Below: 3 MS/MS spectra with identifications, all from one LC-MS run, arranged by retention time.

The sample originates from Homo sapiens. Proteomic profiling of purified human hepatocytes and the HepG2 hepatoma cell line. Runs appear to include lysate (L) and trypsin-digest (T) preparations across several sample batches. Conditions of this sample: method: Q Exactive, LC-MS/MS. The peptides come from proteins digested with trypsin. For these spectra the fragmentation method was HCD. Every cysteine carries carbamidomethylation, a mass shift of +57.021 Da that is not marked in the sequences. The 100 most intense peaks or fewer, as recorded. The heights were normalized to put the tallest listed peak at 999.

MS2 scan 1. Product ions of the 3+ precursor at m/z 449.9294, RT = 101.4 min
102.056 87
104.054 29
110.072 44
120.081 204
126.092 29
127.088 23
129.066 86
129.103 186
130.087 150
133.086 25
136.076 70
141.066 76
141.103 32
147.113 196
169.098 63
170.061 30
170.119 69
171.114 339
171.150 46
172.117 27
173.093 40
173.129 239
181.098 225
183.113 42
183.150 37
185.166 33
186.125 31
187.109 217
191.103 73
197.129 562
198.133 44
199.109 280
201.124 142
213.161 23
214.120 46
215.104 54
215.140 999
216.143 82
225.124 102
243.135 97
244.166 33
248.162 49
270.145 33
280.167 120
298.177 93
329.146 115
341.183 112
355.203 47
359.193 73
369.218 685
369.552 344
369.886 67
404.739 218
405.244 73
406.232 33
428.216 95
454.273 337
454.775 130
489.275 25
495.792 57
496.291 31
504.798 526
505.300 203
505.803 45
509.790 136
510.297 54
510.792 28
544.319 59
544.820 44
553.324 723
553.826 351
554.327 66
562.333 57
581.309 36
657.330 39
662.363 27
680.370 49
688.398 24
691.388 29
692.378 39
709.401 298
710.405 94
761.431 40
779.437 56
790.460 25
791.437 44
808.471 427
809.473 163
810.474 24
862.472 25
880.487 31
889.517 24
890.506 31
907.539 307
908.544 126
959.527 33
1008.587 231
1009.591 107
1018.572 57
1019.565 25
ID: ELPTVVFRASTK - very high, 99%
Mods: none
Elemental formula: C61H102N16O18
Calculated monoisotopic mass: 1346.7558 Da
Explained intensity: 76%
Cleavages seen: 9 of 11
From protein: Guanine nucleotide-binding protein-like 3 (GNL3, Q9BVP2)
What each peak is:
147.113 → y1
248.162 → y2
406.232 → y4
562.333 → y5
709.401 → y6
355.203 → y6^2+
808.471 → y7
404.739 → y7^2+
907.539 → y8
454.273 → y8^2+
1008.587 → y9
504.798 → y9^2+
553.324 → y10^2+
369.218 → y10^3+
243.135 → b2
129.103 → y1-18
130.087 → y1-17
544.319 → y5-18
691.388 → y6-18
692.378 → y6-17
790.460 → y7-18
791.437 → y7-17
890.506 → y8-17
495.792 → y9-18^2+
225.124 → b2-18
102.056 → a1
215.140 → a2
171.114 → internal PT-28
173.129 → internal TV-28
181.098 → internal PT-18
183.113 → internal TV-18
199.109 → internal PT
201.124 → internal TV
280.167 → internal PTV-18
298.177 → internal PTV
120.081 → imm F
172.117 → internal PT-28 13C
216.143 → a2 13C
369.552 → y10^3+ 13C
369.886 → y10^3+ 13C2
405.244 → y7^2+ 13C
454.775 → y8^2+ 13C
496.291 → y9-18^2+ 13C
505.300 → y9^2+ 13C
505.803 → y9^2+ 13C2
553.826 → y10^2+ 13C
554.327 → y10^2+ 13C2
710.405 → y6 13C
809.473 → y7 13C
810.474 → y7 13C2
908.544 → y8 13C
1009.591 → y9 13C

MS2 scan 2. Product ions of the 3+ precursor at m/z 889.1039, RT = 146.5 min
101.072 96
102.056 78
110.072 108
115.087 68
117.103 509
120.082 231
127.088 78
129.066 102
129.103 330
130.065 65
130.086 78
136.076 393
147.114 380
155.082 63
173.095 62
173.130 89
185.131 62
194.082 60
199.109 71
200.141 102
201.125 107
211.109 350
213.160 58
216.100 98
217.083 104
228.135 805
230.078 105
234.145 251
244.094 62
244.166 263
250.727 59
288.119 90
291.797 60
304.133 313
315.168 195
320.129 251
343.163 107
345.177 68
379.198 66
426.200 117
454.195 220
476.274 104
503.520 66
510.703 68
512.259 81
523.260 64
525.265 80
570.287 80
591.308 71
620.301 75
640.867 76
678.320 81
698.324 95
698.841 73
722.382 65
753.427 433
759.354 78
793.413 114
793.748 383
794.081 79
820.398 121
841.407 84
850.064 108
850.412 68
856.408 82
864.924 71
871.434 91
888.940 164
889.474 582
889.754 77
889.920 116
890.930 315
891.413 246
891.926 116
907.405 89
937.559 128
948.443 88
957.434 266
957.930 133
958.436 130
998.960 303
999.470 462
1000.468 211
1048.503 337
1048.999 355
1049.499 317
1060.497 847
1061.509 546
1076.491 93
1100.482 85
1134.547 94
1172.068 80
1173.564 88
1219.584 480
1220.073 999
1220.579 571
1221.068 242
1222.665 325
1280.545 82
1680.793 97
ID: VQN(deam)GGIVTDTPASNHLPGWEDIESK - very high, 99%
Mods: deamidation on N3
Elemental formula: C115H177N31O42
Calculated monoisotopic mass: 2664.2667 Da
Explained intensity: 41%
Cleavages seen: 12 of 24
From protein: Thiamine transporter 1 (SLC19A2, O60779)
What each peak is:
147.114 → y1
234.145 → y2
476.274 → y4
591.308 → y5
1060.497 → y9
1173.564 → y10
890.930 → y16^2+
948.443 → y17^2+
998.960 → y18^2+
1048.503 → y19^2+
1219.584 → y23^2+
228.135 → b2
343.163 → b3
570.287 → b6
129.103 → y1-18
130.086 → y1-17
345.177 → y3-18
173.095 → y3-18^2+
211.109 → b2-17
871.434 → b18-18^2+
200.141 → a2
315.168 → a3
230.078 → internal N(deam)GG
101.072 → imm Q
102.056 → imm E
110.072 → imm H
999.470 → y18^2+ 13C
1048.999 → y19^2+ 13C
1049.499 → y19^2+ 13C2
1061.509 → y9 13C

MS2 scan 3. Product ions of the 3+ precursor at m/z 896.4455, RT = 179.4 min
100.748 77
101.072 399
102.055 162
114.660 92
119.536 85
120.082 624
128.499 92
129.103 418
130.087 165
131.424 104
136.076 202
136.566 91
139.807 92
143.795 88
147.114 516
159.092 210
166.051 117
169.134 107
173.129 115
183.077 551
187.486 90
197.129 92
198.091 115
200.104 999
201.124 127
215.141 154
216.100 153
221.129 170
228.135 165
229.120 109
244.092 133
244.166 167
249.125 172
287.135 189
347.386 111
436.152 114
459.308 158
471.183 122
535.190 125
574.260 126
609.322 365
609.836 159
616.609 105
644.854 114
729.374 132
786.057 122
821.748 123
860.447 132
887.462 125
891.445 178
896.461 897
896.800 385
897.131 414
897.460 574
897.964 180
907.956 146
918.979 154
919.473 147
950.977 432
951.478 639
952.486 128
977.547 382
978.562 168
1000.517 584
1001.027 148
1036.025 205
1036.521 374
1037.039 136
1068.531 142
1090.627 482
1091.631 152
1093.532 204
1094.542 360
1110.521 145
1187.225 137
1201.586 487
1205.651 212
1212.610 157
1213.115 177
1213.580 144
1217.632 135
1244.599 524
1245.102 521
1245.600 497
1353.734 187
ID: AQSSQDAVSSM(ox)NLFDLGGQYLRVGK - high, 90%
Mods: oxidation on M11
Elemental formula: C114H183N33O40S
Calculated monoisotopic mass: 2686.3021 Da
Explained intensity: 52%
Cleavages seen: 11 of 24
From protein: Poly(U)-binding-splicing factor PUF60 (PUF60, Q9UHX1)
What each peak is:
147.114 → y1
459.308 → y4
977.547 → y9
1090.627 → y10
1205.651 → y11
950.977 → y17^2+
1000.517 → y18^2+
1036.025 → y19^2+
1093.532 → y20^2+
1244.599 → y23^2+
200.104 → b2
287.135 → b3
129.103 → y1-18
130.087 → y1-17
918.979 → y17-64^2+
1212.610 → y23-64^2+
183.077 → b2-17
228.135 → internal NL
244.092 → internal QD
101.072 → imm Q
120.082 → imm F
136.076 → imm Y
919.473 → y17-64^2+ 13C
951.478 → y17^2+ 13C
1001.027 → y18^2+ 13C
1036.521 → y19^2+ 13C
1091.631 → y10 13C
1213.115 → y23-64^2+ 13C
1245.102 → y23^2+ 13C
1245.600 → y23^2+ 13C2